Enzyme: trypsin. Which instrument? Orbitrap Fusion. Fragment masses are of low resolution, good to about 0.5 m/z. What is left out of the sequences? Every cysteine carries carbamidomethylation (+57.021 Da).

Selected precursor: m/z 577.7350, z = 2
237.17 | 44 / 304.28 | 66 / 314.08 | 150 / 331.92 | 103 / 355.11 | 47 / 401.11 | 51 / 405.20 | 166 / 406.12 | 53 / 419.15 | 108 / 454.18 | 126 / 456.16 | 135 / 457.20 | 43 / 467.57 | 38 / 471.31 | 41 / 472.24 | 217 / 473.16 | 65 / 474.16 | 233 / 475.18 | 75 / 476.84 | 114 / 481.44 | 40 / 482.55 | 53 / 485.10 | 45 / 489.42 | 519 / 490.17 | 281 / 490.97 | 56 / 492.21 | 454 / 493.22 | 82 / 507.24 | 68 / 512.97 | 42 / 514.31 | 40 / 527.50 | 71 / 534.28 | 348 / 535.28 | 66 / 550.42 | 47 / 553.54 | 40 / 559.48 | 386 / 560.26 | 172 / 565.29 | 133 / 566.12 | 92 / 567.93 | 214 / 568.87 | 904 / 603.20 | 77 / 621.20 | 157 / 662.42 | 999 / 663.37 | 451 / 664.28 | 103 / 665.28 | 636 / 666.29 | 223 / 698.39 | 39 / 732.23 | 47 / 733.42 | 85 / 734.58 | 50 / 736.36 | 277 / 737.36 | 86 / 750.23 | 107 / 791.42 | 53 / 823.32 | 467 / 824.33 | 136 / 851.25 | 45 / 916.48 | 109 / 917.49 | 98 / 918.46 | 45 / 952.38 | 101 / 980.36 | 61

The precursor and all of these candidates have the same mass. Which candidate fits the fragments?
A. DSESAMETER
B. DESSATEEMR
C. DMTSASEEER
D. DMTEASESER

Best fit: A
Matched b and y fragment ions: 15 for A, 8 for B, 3 for C and 4 for D.

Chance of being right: 0.99
Assignments: 314.08: b3-H2O | 401.11: b4-H2O | 405.20: y3 | 406.12: y3 isotope | 419.15: b4 | 472.24: b5-H2O | 473.16: b5-H2O isotope | 476.84: y8^2 | 490.17: b5 | 490.97: b5 isotope | 534.28: y4 | 535.28: y4 isotope | 568.87: prec-H2O^2 | 603.20: b6-H2O | 621.20: b6 | 665.28: y5 | 666.29: y5 isotope | 732.23: b7-H2O | 736.36: y6 | 737.36: y6 isotope | 750.23: b7 | 823.32: y7 | 824.33: y7 isotope | 851.25: b8 | 952.38: y8 | 980.36: b9